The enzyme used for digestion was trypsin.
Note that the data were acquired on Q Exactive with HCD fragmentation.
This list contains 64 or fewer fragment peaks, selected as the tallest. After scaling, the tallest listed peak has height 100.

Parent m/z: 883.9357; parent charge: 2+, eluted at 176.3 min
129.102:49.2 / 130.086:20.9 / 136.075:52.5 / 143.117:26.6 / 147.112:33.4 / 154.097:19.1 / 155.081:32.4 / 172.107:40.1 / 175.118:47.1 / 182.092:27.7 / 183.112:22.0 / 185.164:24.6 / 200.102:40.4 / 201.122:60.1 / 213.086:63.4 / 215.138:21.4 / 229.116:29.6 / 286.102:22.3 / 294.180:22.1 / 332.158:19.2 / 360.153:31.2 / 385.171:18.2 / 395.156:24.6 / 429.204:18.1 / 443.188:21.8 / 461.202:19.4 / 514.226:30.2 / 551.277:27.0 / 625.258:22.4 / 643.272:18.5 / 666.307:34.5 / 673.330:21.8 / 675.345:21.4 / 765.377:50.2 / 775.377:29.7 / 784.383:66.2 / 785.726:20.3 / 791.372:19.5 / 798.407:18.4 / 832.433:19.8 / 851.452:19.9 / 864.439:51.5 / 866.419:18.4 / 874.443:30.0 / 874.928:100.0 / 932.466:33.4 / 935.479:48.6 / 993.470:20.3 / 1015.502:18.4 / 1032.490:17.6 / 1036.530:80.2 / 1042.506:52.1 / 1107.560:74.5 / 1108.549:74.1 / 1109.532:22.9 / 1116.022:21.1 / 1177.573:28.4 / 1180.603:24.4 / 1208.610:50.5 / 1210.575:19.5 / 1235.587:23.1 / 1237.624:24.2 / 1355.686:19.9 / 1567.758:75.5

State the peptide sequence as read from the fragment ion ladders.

Precursor at m/z 883.9357 and 2+, hence neutral mass 1765.857 Da.

y ladder, read from the C-terminal end, beginning with water plus a proton (19.018):
y1 147.112: +128.094 = K
y2 294.180: +147.068 = F
y4 551.277: +257.097 = a gap that fits A + W, or C(+57.02) + P, or E + Q (order open)
y5 666.307: +115.030 = D
y6 765.377: +99.070 = V
y7 864.439: +99.062 = V
y8 935.479: +71.040 = A
y9 1036.530: +101.051 = T
y10 1107.560: +71.030 = A
y11 1208.610: +101.050 = T
y12 1355.686: +147.076 = F
y14 1567.758: +212.072 = a gap that fits D + P (order open)
Remainder from the last y ion to MH+: 199.11 = a gap that fits A + Q (order open)

That gives [199.11 Da][212.072 Da]FTATAVVD[257.097 Da]FK; these steps do not settle the rest.

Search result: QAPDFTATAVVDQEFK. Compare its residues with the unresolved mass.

- QA: calculated 199.096, observed 199.11
- PD: calculated 212.080, observed 212.072
- QE: calculated 257.101, observed 257.097
Calculated mass 1765.852 Da; observed 1765.857 Da.

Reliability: very high, 99%
Ions assigned:
y1-H2O+	129.102
y1-NH3+	130.086
y1+	147.112
a2+	172.107
b2-H2O+	182.092
b2+	200.102
internal-PD	213.086
y2+	294.180
internal-PDF	360.153
b4-NH3+	395.156
internal-PDFT	461.202
y4+	551.277
b6-NH3+	643.272
y5+	666.307
y6+	765.377
y14-H2O++	775.377
y14++	784.383
y7+	864.439
parent-H2O++	874.928
y8+	935.479
y9+	1036.530
y10+	1107.560
y11+	1208.610
y12+	1355.686
y14+	1567.758